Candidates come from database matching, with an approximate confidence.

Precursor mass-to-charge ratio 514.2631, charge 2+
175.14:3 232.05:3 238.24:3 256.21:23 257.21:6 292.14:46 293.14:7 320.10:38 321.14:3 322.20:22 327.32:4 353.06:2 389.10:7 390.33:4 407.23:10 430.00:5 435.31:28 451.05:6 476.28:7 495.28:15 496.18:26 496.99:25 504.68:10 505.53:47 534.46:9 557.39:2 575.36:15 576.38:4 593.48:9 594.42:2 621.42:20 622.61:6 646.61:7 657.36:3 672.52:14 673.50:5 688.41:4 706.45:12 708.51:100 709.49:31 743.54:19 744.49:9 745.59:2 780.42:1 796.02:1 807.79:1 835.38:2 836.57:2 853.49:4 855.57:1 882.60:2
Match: D[Carbamidomethyl]FSSVIFR
Estimated confidence: 0.55
Other contenders: [Carbamidomethyl]-DFSSVIFR [0.30]; something unlisted [0.15]
Neutral mass: 1026.512 Da
Fragment matches (first sequence): 175.14 y1 | 292.14 a2 | 320.10 b2 | 322.20 y2 | 389.10 b3-H2O | 407.23 b3 | 435.31 y3 | 476.28 b4-H2O | 505.53 precursor-H2O^2 | 534.46 y4 | 575.36 b5-H2O | 576.38 b5-H2O isotope | 621.42 y5 | 622.61 y5 isotope | 688.41 b6-H2O | 706.45 b6 | 708.51 y6 | 709.49 y6 isotope | 853.49 b7

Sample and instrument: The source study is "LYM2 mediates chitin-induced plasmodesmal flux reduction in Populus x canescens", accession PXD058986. Species sampled: Populus tremula x Populus alba. Leaf extract chitin magnetic-bead pull-down, SDS-PAGE, excised gel region in-gel trypsin digest, C18 stage tip; nanoLC on Acclaim PepMap RSLC, Orbitrap Velos Pro, data-dependent top15 CID in ion trap (MaxQuant peak lists). Sample details: strain: INRA 717-1B4; material: leaf; extract: chitin bead affinity pull-down, SDS-PAGE gel slice in-gel tryptic digest. The enzyme used for digestion was trypsin. The spectra were recorded on LTQ Orbitrap Velos. MS2 resolution: low (0.5 m/z tolerance).